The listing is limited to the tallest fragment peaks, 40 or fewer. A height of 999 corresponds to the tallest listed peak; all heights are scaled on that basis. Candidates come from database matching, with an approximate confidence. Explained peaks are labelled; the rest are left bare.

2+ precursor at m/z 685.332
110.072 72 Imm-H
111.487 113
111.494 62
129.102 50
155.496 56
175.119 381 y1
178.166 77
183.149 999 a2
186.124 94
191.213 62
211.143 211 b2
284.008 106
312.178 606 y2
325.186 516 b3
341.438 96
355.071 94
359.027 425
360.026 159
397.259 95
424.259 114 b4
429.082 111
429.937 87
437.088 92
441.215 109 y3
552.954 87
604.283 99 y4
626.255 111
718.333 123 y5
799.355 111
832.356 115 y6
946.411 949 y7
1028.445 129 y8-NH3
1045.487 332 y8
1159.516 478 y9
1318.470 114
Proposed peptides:
  PINVNNNYEHR	99%
Modified residues: none
Matched intensity: 70%
Bonds covered: 9 of 10
Protein: Protein sprouty homolog 1 (SPRY1, O43609)
Residues the ladder does not order: P1-I2

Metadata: Biological source: Homo sapiens. Which fragmentation method? HCD.